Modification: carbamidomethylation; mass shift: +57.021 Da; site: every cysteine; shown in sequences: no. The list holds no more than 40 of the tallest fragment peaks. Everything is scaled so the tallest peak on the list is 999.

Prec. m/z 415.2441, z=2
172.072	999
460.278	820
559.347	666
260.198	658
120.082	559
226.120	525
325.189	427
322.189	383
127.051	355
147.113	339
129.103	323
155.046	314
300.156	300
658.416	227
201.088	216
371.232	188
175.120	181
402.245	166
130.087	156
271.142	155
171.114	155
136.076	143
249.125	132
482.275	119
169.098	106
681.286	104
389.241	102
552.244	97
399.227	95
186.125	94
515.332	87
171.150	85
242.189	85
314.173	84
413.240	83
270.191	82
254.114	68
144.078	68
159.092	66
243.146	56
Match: GNVVAELK (99%)
Elemental formula: C36H64N10O12 | Precursor mass error: +3.8 ppm | Matched intensity: 62% | Cleavages seen: 6 of 7 | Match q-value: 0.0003 | Order taken from the database: G1-N2
What each peak is:
172.072	b2
460.278	y4
559.347	y5
260.198	y2
147.113	y1
129.103	y1-H2O
155.046	b2-NH3
300.156	internal-VAE
658.416	y6
201.088	internal-AE
371.232	y3-H2O
130.087	y1-NH3
271.142	b3
171.114	internal-VA
389.241	y3
399.227	internal-VVAE
242.189	y2-H2O
314.173	internal-AEL
413.240	internal-VAEL
254.114	b3-NH3
144.078	a2
243.146	a3

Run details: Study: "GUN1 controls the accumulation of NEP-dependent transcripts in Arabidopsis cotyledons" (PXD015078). In terms of species, the sample is from Arabidopsis thaliana. Sample conditions: strain: Col-0; genotype: wild type; material: seedlings (cotyledons); treatment: none (no lincomycin); time: 6 days after sowing; extract: soluble protein fraction. Proteolysis was carried out with trypsin. Acquisition instrument: Q Exactive.